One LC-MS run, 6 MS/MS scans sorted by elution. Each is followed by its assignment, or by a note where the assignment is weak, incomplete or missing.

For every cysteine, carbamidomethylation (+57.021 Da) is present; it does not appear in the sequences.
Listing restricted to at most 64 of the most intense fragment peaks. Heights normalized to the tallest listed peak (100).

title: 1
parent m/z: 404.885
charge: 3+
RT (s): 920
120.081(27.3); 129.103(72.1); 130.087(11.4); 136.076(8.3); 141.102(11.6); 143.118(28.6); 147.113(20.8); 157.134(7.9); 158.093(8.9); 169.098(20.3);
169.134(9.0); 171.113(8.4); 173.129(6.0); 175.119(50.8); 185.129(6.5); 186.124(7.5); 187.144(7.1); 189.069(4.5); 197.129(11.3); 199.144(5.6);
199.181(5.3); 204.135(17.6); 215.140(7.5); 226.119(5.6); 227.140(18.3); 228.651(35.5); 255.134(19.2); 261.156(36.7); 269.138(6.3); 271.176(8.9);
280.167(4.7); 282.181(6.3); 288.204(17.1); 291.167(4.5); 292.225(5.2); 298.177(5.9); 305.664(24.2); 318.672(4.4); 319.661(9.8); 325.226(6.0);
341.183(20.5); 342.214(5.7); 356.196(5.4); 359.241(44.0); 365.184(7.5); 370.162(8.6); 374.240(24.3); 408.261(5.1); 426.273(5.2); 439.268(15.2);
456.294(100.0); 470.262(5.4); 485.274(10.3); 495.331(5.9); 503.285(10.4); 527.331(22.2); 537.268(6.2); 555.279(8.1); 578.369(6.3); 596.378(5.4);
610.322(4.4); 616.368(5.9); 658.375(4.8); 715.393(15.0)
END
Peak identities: 175.119 is y1 +R, 288.204 is y2 +L, 359.241 is y3 +A, 456.294 is y4 +P, 228.651 is y4++, 527.331 is y5 +A, 658.375 is y6 +M, 715.393 is y7 +G, 255.134 is b2 +[+26.0157]-ID, 370.162 is b3 +D, 555.279 is b5 +KG, 158.093 is y1-NH3, 271.176 is y2-NH3, 342.214 is y3-NH3, 439.268 is y4-NH3, 269.138 is b5-H2O++, 227.140 is a2, 141.102 is AP-CO internal, 157.134 is AL-CO internal, 169.098 is AP internal, 185.129 is AL internal, 186.124 is KG internal, 189.069 is GM internal, 282.181 is PAL internal
Top hit: [+26.0157]-IDDKGMAPALR
Conf.: fairly high
Modifications: an acetaldehyde adduct on the N-terminus; Calculated mass: 1211.6332 Da; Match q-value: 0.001; Protein match: Plasminogen activator inhibitor 1 (SERPINE1, P05121); Position in protein: 89-99; Taxon: Homo sapiens

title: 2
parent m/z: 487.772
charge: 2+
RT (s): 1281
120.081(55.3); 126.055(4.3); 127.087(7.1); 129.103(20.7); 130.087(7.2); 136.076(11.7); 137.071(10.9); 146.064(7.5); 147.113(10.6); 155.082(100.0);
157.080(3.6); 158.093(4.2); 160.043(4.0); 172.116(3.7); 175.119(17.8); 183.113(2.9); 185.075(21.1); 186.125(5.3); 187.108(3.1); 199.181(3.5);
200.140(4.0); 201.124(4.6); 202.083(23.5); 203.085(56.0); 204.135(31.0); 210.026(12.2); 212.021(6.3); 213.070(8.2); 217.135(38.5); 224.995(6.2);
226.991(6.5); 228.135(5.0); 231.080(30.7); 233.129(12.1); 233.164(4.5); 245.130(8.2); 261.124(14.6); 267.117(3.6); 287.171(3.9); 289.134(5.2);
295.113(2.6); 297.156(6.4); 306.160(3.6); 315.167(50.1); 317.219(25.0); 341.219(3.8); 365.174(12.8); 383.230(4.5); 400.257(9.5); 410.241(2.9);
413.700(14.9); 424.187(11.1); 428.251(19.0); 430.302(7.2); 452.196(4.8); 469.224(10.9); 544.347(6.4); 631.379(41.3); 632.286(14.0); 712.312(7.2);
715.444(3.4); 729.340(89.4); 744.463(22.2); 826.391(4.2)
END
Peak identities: 147.113 is y1 +K, 204.135 is y2 +G, 317.219 is y3 +L, 430.302 is y4 +L, 544.347 is y5 +N, 631.379 is y6 +S, 744.463 is y7 +I, 231.080 is b2 +[+42.0106]-GM, 129.103 is y1-H2O, 130.087 is y1-NH3, 186.125 is y2-H2O, 187.108 is y2-NH3, 213.070 is b2-H2O, 203.085 is a2, 297.156 is ISN-H2O internal, 315.167 is ISN internal, 341.219 is NLL internal, 428.251 is ISNL internal
Top hit: [+42.0106]-GMISNLLGK
Conf.: medium

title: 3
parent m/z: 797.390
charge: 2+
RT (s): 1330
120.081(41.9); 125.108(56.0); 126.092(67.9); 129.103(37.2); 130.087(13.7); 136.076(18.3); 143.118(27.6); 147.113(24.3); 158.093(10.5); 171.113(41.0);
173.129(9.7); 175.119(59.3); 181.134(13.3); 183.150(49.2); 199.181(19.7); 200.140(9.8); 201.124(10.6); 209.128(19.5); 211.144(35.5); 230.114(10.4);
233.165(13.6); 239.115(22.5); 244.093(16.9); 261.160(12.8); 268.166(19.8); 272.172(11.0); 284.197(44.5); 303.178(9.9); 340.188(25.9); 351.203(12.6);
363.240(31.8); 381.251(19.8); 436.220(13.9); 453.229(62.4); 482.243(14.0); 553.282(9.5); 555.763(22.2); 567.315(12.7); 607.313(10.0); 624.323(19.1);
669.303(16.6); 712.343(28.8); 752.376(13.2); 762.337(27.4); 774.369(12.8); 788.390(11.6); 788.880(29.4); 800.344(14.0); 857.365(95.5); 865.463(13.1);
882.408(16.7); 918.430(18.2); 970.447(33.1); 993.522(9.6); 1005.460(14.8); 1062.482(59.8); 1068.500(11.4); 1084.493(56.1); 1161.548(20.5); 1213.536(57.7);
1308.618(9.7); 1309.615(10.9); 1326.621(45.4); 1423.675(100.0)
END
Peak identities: 175.119 is y1 +R, 453.229 is y3 +MF, 669.303 is y5 +TD, 800.344 is y6 +M, 857.365 is y7 +G, 970.447 is y8 +L, 1084.493 is y9 +N, 1213.536 is y10 +E, 1326.621 is y11 +L, 1423.675 is y12 +P, 712.343 is y12++, 171.113 is b1 +[+42.0106]-K, 268.166 is b2 +P, 381.251 is b3 +L, 158.093 is y1-NH3, 1308.618 is y11-H2O, 363.240 is b3-H2O, 607.313 is b5-NH3, 143.118 is a1, 788.390 is prec-H2O++, 788.880 is prec-NH3++, 183.150 is PL-CO internal, 211.144 is PL internal, 244.093 is EN internal, 340.188 is PLE internal, 567.315 is PLENL internal, 120.081 is imm F, 1309.615 is y11-H2O isotope
Top hit: [+42.0106]-KPLENLGMTDMFR
Conf.: fairly high
Modifications: acetylation on the N-terminus; Elemental formula: C69H112N18O21S2; Calculated mass: 1592.7691 Da; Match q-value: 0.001; Protein match: Plasminogen activator inhibitor 1 (SERPINE1, P05121); Position in protein: 311-323; Taxon: Homo sapiens

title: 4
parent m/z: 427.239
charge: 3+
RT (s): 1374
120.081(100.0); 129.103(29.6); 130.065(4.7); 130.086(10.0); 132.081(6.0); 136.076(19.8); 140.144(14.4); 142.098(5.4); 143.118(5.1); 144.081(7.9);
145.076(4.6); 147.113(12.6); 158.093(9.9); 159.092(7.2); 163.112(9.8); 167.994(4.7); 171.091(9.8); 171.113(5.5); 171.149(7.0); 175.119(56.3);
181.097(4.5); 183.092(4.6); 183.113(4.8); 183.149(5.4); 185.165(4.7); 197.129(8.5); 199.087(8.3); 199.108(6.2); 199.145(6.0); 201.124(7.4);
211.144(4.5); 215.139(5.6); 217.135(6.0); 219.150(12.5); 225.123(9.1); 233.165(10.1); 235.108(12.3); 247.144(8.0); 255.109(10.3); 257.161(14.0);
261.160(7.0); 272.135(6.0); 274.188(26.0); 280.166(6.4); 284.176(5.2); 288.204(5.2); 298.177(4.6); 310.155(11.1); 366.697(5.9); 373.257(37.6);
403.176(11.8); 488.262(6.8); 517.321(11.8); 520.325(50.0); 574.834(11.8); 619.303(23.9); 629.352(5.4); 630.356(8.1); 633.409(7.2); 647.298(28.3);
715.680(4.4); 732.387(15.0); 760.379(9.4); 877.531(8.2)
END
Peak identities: 175.119 is y1 +R, 274.188 is y2 +V, 373.257 is y3 +V, 520.325 is y4 +F, 633.409 is y5 +L, 877.531 is y7 +PF, 517.321 is y8++ +R, 574.834 is y9++ +D, 403.176 is b3 +MDR, 647.298 is b5 +PF, 760.379 is b6 +L, 158.093 is y1-NH3, 257.161 is y2-NH3, 619.303 is a5, 732.387 is a6, 171.149 is VV-CO internal, 199.145 is VV internal, 219.150 is FV-CO internal, 233.165 is FL-CO internal, 247.144 is FV internal, 261.160 is FL internal, 272.135 is DR internal, 120.081 is imm F
Top hit: MDRPFLFVVR
Conf.: high
Modifications: none; Elemental formula: C60H94N16O13S; Calculated mass: 1278.6907 Da; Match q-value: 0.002; Protein match: Plasminogen activator inhibitor 1 (SERPINE1, P05121); Position in protein: 377-386; Taxon: Homo sapiens; Termini: one end was not made by the enzyme

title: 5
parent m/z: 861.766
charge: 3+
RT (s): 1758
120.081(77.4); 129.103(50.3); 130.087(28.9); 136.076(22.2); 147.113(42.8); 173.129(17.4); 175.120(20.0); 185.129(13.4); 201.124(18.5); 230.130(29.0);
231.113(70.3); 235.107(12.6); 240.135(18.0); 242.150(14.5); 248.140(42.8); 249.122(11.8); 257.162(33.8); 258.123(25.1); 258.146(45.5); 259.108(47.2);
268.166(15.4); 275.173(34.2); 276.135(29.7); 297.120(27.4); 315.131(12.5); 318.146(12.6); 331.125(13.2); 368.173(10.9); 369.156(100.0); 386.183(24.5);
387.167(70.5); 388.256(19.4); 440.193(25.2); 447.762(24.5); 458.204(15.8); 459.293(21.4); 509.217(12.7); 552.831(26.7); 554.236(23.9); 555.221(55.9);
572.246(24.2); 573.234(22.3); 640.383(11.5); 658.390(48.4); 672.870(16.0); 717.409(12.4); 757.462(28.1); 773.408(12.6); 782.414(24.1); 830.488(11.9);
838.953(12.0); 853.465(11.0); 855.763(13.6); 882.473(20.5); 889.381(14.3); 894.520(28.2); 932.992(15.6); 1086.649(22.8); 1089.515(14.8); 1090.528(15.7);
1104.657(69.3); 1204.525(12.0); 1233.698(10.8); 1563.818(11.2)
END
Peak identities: 147.113 is y1 +K, 275.173 is y2 +Q, 388.256 is y3 +L, 459.293 is y4 +A, 658.390 is y6 +AQ, 757.462 is y7 +V, 894.520 is y8 +H, 447.762 is y8++, 1104.657 is y10 +PL, 552.831 is y10++, 1233.698 is y11 +E, 1563.818 is y14 +SDQ, 782.414 is y14++, 838.953 is y15++ +L, 882.473 is y16++ +S, 932.992 is y17++ +T, 276.135 is b2 +QF, 572.246 is b5 +QAD[-18.0106], 129.103 is y1-H2O, 130.087 is y1-NH3, 257.162 is y2-H2O, 258.146 is y2-NH3, 672.870 is y12-NH3++, 773.408 is y14-H2O++, 258.123 is b2-H2O, 259.108 is b2-NH3, 386.183 is b3-H2O, 387.167 is b3-NH3, 458.204 is b4-NH3, 554.236 is b5-H2O, 555.221 is b5-NH3, 889.381 is b8-H2O, 1204.525 is b11-H2O, 248.140 is a2, 855.763 is prec-H2O+++, 173.129 is SL-CO internal, 185.129 is AL internal, 201.124 is SL internal, 231.113 is FT-H2O internal, 242.150 is LQ internal, 249.122 is FT internal, 297.120 is QAD[-18.0106] internal, 331.125 is SDQ internal, 120.081 is imm F
Top hit: QFQAD[-18.0106]FTSLSDQEPLHVAQALQK
Conf.: medium

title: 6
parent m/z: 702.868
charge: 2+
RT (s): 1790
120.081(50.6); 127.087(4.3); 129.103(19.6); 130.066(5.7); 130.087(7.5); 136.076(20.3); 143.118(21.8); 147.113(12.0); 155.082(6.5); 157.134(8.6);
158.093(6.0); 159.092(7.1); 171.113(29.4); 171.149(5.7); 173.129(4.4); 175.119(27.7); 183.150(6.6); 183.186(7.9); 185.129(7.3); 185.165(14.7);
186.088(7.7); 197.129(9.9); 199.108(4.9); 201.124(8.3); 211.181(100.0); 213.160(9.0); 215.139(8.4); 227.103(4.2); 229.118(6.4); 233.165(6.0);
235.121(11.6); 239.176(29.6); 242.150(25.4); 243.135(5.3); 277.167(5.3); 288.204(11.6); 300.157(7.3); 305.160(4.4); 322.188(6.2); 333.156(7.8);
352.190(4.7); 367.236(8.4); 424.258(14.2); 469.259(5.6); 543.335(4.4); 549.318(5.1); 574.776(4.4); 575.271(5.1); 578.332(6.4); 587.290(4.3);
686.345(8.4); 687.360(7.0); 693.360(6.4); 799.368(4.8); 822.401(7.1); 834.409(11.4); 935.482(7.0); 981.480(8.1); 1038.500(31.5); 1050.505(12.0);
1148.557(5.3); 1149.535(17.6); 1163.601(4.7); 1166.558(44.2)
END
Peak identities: 175.119 is y1 +R, 322.188 is y2 +F, 469.259 is y3 +F, 352.190 is y5++ +PH, 834.409 is y6 +M, 981.480 is y7 +F, 1038.500 is y8 +G, 1166.558 is y9 +Q, 239.176 is b2 +[+26.0157]-LV, 367.236 is b3 +Q, 424.258 is b4 +G, 158.093 is y1-NH3, 305.160 is y2-NH3, 686.345 is y5-NH3, 1149.535 is y9-NH3, 575.271 is y9-NH3++, 211.181 is a2, 186.088 is QG internal, 235.121 is PH internal, 333.156 is QGF internal, 120.081 is imm F
Top hit: [+26.0157]-LVQGFMPHFFR
Conf.: fairly high
Modifications: an acetaldehyde adduct on the N-terminus; Calculated mass: 1403.7172 Da; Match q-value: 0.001; Protein match: Plasminogen activator inhibitor 1 (SERPINE1, P05121); Position in protein: 128-138; Taxon: Homo sapiens

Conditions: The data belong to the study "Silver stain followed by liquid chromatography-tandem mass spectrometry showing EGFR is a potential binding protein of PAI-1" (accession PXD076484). The sample derives from Homo sapiens. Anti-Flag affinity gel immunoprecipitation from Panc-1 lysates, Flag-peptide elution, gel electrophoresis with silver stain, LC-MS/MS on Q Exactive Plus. Recorded for this sample: strain: Panc-1; material: pancreatic ductal adenocarcinoma cells; treatment: pull-down with bait Flag-PAI-1; extract: anti-Flag immunoprecipitate. The peptides come from proteins digested with trypsin. The mass spectrometer used was Q Exactive Plus, with HCD as the fragmentation method.